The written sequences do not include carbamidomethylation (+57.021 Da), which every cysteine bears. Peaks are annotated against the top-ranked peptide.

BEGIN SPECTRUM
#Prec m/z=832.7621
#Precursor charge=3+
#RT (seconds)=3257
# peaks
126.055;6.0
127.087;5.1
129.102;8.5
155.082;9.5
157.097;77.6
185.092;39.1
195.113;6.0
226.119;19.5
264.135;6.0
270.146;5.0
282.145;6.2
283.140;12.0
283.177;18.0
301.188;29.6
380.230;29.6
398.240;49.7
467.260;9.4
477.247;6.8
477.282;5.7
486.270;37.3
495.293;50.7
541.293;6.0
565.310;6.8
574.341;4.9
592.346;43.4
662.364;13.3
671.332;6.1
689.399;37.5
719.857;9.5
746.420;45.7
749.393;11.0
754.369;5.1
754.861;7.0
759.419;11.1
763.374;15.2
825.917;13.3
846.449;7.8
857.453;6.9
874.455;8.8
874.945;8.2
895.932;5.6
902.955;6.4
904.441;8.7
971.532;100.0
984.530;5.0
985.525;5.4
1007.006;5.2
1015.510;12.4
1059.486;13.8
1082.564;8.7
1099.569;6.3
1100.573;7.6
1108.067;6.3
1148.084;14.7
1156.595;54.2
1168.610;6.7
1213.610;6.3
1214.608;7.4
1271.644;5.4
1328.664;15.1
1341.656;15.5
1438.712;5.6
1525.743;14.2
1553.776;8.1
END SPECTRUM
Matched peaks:
* 127.087 = PG-CO internal
* 129.102 = y1-H2O
* 155.082 = PG internal
* 157.097 = a2
* 185.092 = b2
* 195.113 = PP internal
* 226.119 = PQ internal
* 264.135 = b3-H2O
* 282.145 = b3
* 283.140 = PQG internal
* 283.177 = y3-H2O
* 301.188 = y3
* 380.230 = y4-H2O
* 398.240 = y4
* 467.260 = b5
* 477.247 = PQGPP internal
* 477.282 = PPGKP internal
* 486.270 = y10++
* 495.293 = y5
* 565.310 = PGKPQG internal
* 592.346 = y6
* 689.399 = y7
* 746.420 = y8
* 749.393 = b8
* 754.369 = b16-H2O++
* 754.861 = b16-NH3++
* 763.374 = b16++
* 825.917 = y17++
* 846.449 = b9
* 857.453 = y9-NH3
* 895.932 = b19-NH3++
* 902.955 = y19++
* 904.441 = b19++
* 971.532 = y10
* 1015.510 = y21++
* 1100.573 = y11
* 1108.067 = y23++
* 1148.084 = y24-NH3++
* 1156.595 = y24++
* 1168.610 = b12
* 1214.608 = y12
* 1271.644 = y13
* 1328.664 = y14
* 1525.743 = b16
* 1553.776 = y16
Candidate: SPPGKPQGPPPQGGNQ(deam)PQGPPPPPGK [90%]; alternatively SPPGKPQGPPPQGGN(deam)QPQGPPPPPGK [10%]
Calculated monoisotopic mass: 2495.2557 Da
Precursor neutral mass: 2495.264 Da

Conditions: Sample origin: Homo sapiens. Conditions of this sample: material: stimulated saliva; extract: LysC and trypsin digest; method: nano-LC C18 reversed phase, Q Exactive HF, top12 DDA HCD. Fragmentation | HCD.